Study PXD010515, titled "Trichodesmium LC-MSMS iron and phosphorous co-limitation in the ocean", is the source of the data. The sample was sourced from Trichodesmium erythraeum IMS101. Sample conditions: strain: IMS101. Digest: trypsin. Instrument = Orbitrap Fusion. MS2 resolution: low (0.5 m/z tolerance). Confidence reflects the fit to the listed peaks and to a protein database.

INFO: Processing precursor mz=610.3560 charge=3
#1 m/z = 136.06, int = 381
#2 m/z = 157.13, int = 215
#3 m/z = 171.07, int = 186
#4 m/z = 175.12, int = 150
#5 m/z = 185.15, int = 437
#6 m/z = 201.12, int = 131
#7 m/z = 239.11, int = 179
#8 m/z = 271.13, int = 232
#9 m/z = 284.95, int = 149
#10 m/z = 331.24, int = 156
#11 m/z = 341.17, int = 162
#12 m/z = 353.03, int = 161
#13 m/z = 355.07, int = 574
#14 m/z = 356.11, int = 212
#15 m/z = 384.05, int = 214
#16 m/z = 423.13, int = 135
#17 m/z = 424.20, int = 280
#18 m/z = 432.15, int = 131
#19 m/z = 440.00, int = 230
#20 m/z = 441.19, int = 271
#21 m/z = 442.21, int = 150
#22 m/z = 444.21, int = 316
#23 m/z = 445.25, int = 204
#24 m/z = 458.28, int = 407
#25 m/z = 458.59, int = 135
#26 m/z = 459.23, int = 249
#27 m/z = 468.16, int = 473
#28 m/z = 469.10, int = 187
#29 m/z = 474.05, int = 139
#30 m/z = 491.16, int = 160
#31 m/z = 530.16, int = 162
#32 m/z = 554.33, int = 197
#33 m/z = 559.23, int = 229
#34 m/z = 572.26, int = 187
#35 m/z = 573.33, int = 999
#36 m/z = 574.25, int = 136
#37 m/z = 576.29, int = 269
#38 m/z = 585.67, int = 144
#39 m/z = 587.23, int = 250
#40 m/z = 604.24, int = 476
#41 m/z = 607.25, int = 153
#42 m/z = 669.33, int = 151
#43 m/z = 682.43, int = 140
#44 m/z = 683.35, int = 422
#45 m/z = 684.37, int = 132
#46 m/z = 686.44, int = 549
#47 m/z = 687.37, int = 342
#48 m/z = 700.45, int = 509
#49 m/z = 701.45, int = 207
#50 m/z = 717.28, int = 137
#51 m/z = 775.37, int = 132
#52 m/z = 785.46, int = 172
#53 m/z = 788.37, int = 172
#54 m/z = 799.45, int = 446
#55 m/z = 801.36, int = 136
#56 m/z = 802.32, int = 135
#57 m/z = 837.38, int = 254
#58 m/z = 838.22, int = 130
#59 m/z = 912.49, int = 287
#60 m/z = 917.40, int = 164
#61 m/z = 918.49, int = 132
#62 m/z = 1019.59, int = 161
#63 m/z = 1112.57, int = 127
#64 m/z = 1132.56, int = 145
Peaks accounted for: 331.24 [y3]; 444.21 [y4]; 572.26 [y5]; 700.45 [y6]; 799.45 [y7]; 912.49 [y8]; 1112.57 [y10]; 185.15 [b2]; 441.19 [b5]; 604.24 [b6]; 717.28 [b7]; 788.37 [b8]; 917.40 [b9]; 785.46 [b15 2+]; 554.33 [y5-H2O]; 683.35 [y6-NH3]; 423.13 [b5-H2O]; 424.20 [b5-NH3]; 587.23 [b6-NH3]; 576.29 [a6]; 136.06 [imm(Y)]; 684.37 [y6-NH3 M+1]; 701.45 [y6 M+1]
Possible peptides:
* LAAGQYLAELVQQIALK (0.99)
Modified residues: none; Elemental formula: C84H141N21O24; Theoretical neutral mass: 1828.0458 Da; Cleavages seen: 12 of 16; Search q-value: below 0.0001; Species: Trichodesmium erythraeum; Measured neutral mass: 1828.046 Da; Stretches of unproven order: L1-A2, A3-Q5, L16-K17